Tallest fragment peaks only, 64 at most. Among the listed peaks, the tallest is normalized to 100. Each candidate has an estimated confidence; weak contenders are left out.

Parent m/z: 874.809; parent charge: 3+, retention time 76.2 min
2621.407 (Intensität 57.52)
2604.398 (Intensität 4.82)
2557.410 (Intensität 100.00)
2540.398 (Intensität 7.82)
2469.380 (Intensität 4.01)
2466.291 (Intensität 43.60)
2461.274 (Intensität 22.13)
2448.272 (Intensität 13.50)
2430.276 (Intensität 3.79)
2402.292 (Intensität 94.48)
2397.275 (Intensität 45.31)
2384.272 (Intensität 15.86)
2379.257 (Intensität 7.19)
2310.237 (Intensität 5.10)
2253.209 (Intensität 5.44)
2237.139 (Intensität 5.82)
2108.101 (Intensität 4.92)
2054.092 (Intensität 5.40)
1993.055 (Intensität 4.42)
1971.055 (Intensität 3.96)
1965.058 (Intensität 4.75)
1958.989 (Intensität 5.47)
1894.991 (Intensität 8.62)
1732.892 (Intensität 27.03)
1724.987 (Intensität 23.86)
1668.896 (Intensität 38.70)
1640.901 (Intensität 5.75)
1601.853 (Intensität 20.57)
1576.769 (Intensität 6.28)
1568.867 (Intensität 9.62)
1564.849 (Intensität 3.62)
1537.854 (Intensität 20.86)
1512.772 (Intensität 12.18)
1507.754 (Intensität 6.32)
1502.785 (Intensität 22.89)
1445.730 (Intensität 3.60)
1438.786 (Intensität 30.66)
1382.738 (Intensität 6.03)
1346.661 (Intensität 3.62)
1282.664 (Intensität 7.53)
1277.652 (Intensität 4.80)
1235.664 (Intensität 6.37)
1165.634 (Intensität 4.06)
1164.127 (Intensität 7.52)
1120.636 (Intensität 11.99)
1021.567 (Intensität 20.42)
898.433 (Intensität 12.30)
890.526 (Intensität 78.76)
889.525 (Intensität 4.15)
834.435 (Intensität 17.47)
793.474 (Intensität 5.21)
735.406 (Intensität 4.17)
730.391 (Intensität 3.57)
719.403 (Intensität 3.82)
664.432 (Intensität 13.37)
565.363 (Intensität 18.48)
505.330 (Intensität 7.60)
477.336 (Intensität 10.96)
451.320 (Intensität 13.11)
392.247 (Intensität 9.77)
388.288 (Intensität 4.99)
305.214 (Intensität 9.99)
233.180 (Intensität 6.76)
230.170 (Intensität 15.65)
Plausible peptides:
1. [TMTpro]-SIM[Oxidation]MDGK[TMTpro]DVMPEVNK[TMTpro], probability 80%
2. [TMTpro]-SIMM[Oxidation]DGK[TMTpro]DVMPEVNK[TMTpro], probability 15%
Taxon: Rattus norvegicus
Neutral mass: 2621.405 Da
What each peak is, assuming the first:
2621.407 (Intensität 57.52) (none)
2604.398 (Intensität 4.82) (none)
2557.410 (Intensität 100.00) (none)
2540.398 (Intensität 7.82) (none)
2469.380 (Intensität 4.01) (none)
2466.291 (Intensität 43.60) (none)
2461.274 (Intensität 22.13) (none)
2448.272 (Intensität 13.50) (none)
2430.276 (Intensität 3.79) (none)
2402.292 (Intensität 94.48) (none)
2397.275 (Intensität 45.31) (none)
2384.272 (Intensität 15.86) (none)
2379.257 (Intensität 7.19) (none)
2310.237 (Intensität 5.10) (none)
2253.209 (Intensität 5.44) (none)
2237.139 (Intensität 5.82) (none)
2108.101 (Intensität 4.92) (b14-CH4SO)
2054.092 (Intensität 5.40) (y13-CH4SO)
1993.055 (Intensität 4.42) (none)
1971.055 (Intensität 3.96) (y12)
1965.058 (Intensität 4.75) (none)
1958.989 (Intensität 5.47) (b12)
1894.991 (Intensität 8.62) (b12-CH4SO)
1732.892 (Intensität 27.03) (b10)
1724.987 (Intensität 23.86) (y10)
1668.896 (Intensität 38.70) (b10-CH4SO)
1640.901 (Intensität 5.75) (none)
1601.853 (Intensität 20.57) (b9)
1576.769 (Intensität 6.28) (none)
1568.867 (Intensität 9.62) (none)
1564.849 (Intensität 3.62) (none)
1537.854 (Intensität 20.86) (b9-CH4SO)
1512.772 (Intensität 12.18) (none)
1507.754 (Intensität 6.32) (none)
1502.785 (Intensität 22.89) (b8)
1445.730 (Intensität 3.60) (none)
1438.786 (Intensität 30.66) (b8-CH4SO)
1382.738 (Intensität 6.03) (none)
1346.661 (Intensität 3.62) (none)
1282.664 (Intensität 7.53) (none)
1277.652 (Intensität 4.80) (none)
1235.664 (Intensität 6.37) (y8)
1165.634 (Intensität 4.06) (none)
1164.127 (Intensität 7.52) (none)
1120.636 (Intensität 11.99) (y7)
1021.567 (Intensität 20.42) (y6)
898.433 (Intensität 12.30) (b5)
890.526 (Intensität 78.76) (y5)
889.525 (Intensität 4.15) (none)
834.435 (Intensität 17.47) (b5-CH4SO)
793.474 (Intensität 5.21) (y4)
735.406 (Intensität 4.17) (none)
730.391 (Intensität 3.57) (none)
719.403 (Intensität 3.82) (none)
664.432 (Intensität 13.37) (y3)
565.363 (Intensität 18.48) (y2)
505.330 (Intensität 7.60) (b2)
477.336 (Intensität 10.96) (a2)
451.320 (Intensität 13.11) (y1)
392.247 (Intensität 9.77) (b1)
388.288 (Intensität 4.99) (none)
305.214 (Intensität 9.99) (cleaved tag)
233.180 (Intensität 6.76) (none)
230.170 (Intensität 15.65) (none)

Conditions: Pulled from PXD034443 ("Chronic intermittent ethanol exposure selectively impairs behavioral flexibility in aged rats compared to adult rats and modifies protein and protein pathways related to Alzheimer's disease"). This one is from Rattus norvegicus. Recorded for this sample: material: hippocampus; time: young adult (8 weeks old at start); tmt mix: ethanol gavage and water gavage rats; fraction: 4. The proteins underwent trypsin digestion. MS used: Q Exactive HF.